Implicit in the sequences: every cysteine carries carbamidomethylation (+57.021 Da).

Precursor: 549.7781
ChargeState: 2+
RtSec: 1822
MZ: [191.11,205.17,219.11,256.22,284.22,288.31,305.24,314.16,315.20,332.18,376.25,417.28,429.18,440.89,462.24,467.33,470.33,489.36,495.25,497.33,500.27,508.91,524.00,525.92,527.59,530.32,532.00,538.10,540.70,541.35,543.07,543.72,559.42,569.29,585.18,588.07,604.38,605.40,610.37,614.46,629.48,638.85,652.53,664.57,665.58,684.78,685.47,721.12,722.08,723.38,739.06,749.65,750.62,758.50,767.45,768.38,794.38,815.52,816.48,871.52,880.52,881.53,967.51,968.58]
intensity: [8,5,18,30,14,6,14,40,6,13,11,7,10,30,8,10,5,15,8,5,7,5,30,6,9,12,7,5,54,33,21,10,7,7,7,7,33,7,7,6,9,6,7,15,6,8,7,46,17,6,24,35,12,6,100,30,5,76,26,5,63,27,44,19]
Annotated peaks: {"y3+": 305.24, "y4+": 376.25, "y5+": 489.36, "y6+": 604.38, "y7+": 767.45, "y8+": 880.52, "y8++": 440.89, "y9+": 967.51, "b2+": 219.11, "b3+": 332.18, "b4+": 495.25, "b5+": 610.37, "b6+": 723.38, "b7+": 794.38, "b3-H2O+": 314.16, "a2+": 191.11, "a4+": 467.33, "parent-H2O++": 540.70, "y6+ isotope": 605.40, "y7+ isotope": 768.38, "y8+ isotope": 881.53, "y9+ isotope": 968.58}
Proposed sequence: MSIYDIATGK
Match confidence: 99%
Elemental formula: C48H79N11O16S | Monoisotopic mass: 1097.5427 Da | Share of listed intensity explained: 49% | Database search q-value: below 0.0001 | Precursor neutral mass: 1097.542 Da | Stretches of unproven order: T8-K10

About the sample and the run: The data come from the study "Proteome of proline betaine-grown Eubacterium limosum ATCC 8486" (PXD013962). The material is from Eubacterium limosum. The sample: strain: ATCC 8486; material: cells; medium: defined medium with 50 mM proline betaine; treatment: growth substrate proline betaine. Peptides were generated by digestion with trypsin. Measurements were performed with Orbitrap Fusion as the instrument. Fragments were measured at unit resolution, so match them within 0.5 m/z.